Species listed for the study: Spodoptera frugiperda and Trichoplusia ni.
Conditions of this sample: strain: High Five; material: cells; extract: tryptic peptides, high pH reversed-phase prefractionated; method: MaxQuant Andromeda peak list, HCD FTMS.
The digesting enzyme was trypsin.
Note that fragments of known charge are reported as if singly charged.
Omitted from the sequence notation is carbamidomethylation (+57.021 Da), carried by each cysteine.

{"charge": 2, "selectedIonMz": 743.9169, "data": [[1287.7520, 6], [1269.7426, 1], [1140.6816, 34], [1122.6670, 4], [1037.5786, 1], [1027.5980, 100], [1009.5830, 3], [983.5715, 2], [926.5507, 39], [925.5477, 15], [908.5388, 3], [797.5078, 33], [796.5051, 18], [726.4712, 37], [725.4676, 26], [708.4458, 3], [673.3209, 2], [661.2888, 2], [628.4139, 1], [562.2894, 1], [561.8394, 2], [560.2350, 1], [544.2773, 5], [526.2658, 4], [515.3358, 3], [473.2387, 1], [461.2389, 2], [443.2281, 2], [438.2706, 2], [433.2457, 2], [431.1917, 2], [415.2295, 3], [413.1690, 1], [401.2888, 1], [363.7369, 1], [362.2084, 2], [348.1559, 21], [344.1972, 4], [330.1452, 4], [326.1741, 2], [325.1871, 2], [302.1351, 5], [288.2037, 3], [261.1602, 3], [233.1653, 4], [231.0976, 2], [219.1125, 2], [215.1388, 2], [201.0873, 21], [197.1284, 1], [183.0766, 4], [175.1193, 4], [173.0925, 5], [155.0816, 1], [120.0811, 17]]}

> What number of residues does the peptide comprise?
Residue count: 13.

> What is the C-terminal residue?
Arginine, i.e. R.

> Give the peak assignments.
y1 175.1193; y2 288.2037; y3 401.2888; y4 515.3358; y5 628.4139; y6 725.4676; y7 796.5051; y8 925.5477; b2 201.0873; b3 348.1559; b4 461.2389; b5 562.2894; y6-NH3 708.4458; b2-H2O 183.0766; b3-H2O 330.1452; b4-H2O 443.2281; b5-H2O 544.2773; b6-H2O 673.3209; a2 173.0925; a4 433.2457; int(TEA) 302.1351; int(PIN) 325.1871; int(FLT-H2O) 344.1972; int(FLT) 362.2084; int(PINI) 438.2706; Imm-F 120.0811

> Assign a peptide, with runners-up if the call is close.
1) EAFLTEAPINIIR 99%